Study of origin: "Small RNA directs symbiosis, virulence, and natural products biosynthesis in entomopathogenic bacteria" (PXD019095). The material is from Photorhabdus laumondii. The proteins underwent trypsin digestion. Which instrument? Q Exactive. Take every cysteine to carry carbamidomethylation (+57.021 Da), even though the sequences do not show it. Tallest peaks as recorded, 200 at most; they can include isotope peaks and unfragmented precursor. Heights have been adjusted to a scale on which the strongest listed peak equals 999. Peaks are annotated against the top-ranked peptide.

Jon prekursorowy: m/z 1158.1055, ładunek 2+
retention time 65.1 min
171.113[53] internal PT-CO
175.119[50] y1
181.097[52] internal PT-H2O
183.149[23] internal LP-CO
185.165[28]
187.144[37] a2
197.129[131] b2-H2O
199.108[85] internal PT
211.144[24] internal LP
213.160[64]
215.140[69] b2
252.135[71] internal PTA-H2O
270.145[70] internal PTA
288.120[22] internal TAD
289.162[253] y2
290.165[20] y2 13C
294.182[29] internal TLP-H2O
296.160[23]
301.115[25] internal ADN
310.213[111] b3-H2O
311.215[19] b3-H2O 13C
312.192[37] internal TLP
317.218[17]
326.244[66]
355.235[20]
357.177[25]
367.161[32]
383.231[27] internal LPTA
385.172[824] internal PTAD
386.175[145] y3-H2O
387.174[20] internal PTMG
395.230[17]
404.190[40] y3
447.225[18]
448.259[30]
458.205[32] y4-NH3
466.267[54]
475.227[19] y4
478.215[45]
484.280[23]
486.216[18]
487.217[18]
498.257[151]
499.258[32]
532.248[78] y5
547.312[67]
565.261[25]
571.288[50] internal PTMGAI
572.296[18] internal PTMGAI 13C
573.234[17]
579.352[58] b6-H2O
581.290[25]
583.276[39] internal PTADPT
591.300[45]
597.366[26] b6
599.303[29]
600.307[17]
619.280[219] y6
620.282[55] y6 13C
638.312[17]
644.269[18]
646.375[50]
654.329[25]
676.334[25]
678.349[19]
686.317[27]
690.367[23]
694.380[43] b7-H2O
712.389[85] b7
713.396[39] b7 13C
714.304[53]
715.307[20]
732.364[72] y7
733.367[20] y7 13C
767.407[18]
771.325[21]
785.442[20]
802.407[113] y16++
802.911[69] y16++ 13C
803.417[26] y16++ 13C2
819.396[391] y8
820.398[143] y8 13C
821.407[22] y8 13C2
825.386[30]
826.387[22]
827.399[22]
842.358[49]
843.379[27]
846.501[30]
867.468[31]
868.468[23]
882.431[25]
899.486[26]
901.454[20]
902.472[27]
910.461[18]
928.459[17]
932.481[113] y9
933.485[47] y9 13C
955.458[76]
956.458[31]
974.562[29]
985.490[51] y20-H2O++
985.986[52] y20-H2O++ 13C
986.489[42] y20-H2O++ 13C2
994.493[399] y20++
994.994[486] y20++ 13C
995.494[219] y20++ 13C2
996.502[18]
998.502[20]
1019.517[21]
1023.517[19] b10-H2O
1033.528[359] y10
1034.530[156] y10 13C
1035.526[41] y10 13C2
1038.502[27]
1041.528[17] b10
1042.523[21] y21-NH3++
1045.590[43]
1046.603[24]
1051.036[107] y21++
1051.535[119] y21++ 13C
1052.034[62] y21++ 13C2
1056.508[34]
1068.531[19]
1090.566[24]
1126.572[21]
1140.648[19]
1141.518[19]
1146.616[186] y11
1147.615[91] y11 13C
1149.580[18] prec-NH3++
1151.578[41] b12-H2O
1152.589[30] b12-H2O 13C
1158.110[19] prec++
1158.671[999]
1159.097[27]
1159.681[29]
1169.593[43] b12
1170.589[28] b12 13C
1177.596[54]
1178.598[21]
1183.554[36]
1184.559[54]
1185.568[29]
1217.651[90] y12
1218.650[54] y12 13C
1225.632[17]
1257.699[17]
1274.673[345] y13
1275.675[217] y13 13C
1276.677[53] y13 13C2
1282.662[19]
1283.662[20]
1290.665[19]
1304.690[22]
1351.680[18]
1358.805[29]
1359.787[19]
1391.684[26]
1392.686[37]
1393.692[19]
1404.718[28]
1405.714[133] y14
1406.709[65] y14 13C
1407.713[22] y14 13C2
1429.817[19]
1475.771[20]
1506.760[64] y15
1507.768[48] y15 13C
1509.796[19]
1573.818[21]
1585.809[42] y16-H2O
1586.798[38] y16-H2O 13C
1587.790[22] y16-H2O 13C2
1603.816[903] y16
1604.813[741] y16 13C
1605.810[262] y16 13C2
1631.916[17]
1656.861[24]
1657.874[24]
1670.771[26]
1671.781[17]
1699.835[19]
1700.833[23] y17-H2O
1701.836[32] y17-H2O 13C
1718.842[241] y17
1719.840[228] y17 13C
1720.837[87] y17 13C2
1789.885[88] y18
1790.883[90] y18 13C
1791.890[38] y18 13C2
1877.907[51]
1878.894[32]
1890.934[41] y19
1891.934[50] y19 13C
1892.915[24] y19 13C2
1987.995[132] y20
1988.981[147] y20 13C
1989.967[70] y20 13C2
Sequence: ITLPTADPTMGAITISISGADNR
Probability correct: 0.99
Theoretical neutral mass: 2314.1839 Da; Error: +5.4 ppm; Explained intensity: 74%; Bond coverage: 21 of 22; Protein match: Lipoprotein (GPY51_11055, A0A6L9JKN6); Location: 31-53; Taxon: Photorhabdus laumondii; Neutral mass: 2314.196 Da